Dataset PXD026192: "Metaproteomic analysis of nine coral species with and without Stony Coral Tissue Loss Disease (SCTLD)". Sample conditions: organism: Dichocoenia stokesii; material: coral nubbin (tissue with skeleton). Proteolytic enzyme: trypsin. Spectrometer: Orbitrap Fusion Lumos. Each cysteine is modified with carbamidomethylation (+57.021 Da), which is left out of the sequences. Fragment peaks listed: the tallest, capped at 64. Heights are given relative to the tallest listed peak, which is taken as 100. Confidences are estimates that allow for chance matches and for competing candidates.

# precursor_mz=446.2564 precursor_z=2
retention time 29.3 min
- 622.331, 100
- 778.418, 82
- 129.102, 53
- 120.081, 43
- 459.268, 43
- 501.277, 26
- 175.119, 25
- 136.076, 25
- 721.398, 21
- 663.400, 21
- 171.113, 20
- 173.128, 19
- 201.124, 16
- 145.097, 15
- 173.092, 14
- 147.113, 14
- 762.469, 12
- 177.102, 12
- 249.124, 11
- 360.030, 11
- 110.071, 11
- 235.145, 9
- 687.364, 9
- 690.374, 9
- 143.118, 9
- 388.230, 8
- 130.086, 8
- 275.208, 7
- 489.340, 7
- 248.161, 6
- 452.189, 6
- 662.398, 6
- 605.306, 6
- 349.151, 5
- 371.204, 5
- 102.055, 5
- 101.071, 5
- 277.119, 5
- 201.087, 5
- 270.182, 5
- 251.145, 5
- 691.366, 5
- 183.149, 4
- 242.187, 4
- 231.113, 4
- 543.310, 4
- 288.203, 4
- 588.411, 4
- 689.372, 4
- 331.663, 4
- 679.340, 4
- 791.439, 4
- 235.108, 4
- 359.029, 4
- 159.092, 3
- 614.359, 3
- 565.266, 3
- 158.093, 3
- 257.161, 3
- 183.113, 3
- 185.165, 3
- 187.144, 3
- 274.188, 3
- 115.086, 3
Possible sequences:
1. LGVYANVR (prob. 0.99)
PTMs: none | Monoisotopic mass: 890.4974 Da | Matched intensity: 46% | Bonds covered: 7 of 7 | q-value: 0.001
Matched peaks:
- 622.331, 100 "y5"
- 778.418, 82 "y7"
- 129.102, 53 "unknown"
- 120.081, 43 "unknown"
- 459.268, 43 "y4"
- 501.277, 26 "unknown"
- 175.119, 25 "y1"
- 136.076, 25 "immonium Y"
- 721.398, 21 "y6"
- 663.400, 21 "unknown"
- 171.113, 20 "b2"
- 173.128, 19 "unknown"
- 201.124, 16 "unknown"
- 145.097, 15 "unknown"
- 173.092, 14 "unknown"
- 147.113, 14 "unknown"
- 762.469, 12 "unknown"
- 177.102, 12 "unknown"
- 249.124, 11 "unknown"
- 360.030, 11 "unknown"
- 110.071, 11 "unknown"
- 235.145, 9 "unknown"
- 687.364, 9 "unknown"
- 690.374, 9 "unknown"
- 143.118, 9 "a2"
- 388.230, 8 "y3"
- 130.086, 8 "unknown"
- 275.208, 7 "unknown"
- 489.340, 7 "unknown"
- 248.161, 6 "unknown"
- 452.189, 6 "unknown"
- 662.398, 6 "unknown"
- 605.306, 6 "y5-NH3"
- 349.151, 5 "internal YAN"
- 371.204, 5 "y3-NH3"
- 102.055, 5 "unknown"
- 101.071, 5 "unknown"
- 277.119, 5 "unknown"
- 201.087, 5 "unknown"
- 270.182, 5 "b3"
- 251.145, 5 "unknown"
- 691.366, 5 "unknown"
- 183.149, 4 "unknown"
- 242.187, 4 "a3"
- 231.113, 4 "unknown"
- 543.310, 4 "unknown"
- 288.203, 4 "unknown"
- 588.411, 4 "unknown"
- 689.372, 4 "unknown"
- 331.663, 4 "unknown"
- 679.340, 4 "unknown"
- 791.439, 4 "unknown"
- 235.108, 4 "internal YA"
- 359.029, 4 "unknown"
- 159.092, 3 "unknown"
- 614.359, 3 "unknown"
- 565.266, 3 "unknown"
- 158.093, 3 "y1-NH3"
- 257.161, 3 "y2-NH3"
- 183.113, 3 "unknown"
- 185.165, 3 "unknown"
- 187.144, 3 "unknown"
- 274.188, 3 "y2"
- 115.086, 3 "unknown"